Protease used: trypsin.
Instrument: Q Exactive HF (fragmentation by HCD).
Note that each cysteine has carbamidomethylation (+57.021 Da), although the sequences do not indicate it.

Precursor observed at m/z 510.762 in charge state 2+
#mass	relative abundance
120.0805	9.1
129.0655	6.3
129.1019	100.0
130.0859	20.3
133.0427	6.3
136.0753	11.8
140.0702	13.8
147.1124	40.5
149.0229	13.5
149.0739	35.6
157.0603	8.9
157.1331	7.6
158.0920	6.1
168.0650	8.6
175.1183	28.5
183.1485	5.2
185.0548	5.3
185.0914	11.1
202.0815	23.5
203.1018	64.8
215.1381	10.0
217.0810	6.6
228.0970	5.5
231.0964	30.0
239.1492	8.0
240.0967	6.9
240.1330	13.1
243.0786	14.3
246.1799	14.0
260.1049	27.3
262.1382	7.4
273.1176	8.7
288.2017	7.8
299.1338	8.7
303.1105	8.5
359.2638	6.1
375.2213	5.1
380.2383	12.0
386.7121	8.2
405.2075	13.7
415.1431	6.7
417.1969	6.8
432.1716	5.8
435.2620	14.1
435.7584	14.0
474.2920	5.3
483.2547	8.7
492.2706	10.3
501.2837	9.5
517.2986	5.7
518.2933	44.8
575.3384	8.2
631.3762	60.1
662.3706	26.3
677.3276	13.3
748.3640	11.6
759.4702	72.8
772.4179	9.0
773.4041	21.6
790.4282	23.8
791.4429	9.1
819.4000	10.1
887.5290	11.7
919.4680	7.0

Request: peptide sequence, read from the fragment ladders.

Since the precursor at m/z 510.762 has charge 2+, its neutral mass is 1019.509 Da.

y-ion ladder, read starting at the C-terminus, from H2O plus a proton (19.018):
y1 147.1124: +128.0946 = K
y2 246.1799: +99.0675 = V
y3 359.2638: +113.0839 = L/I
y4 474.2920: +115.0282 = D
y5 575.3384: +101.0464 = T
y6 662.3706: +87.0322 = S
y7 790.4282: +128.0576 = Q
y8 919.4680: +129.0398 = E
Going from the last y ion to the whole peptide (MH+): 101.05 = T

Sequence matched: TEQSTDIVK (theoretical mass 1019.514 Da). Caveat: nothing in these steps tells L from I.

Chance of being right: 99%
Fragment matches:
mz,ion
147.11,y1
246.18,y2
359.26,y3
474.29,y4
575.34,y5
662.37,y6
790.43,y7
919.47,y8
231.10,b2
129.10,y1-H2O
130.09,y1-NH3
772.42,y7-H2O
773.40,y7-NH3
386.71,y7-H2O 2+
203.10,a2
417.20,internal STDI
432.17,internal QSTD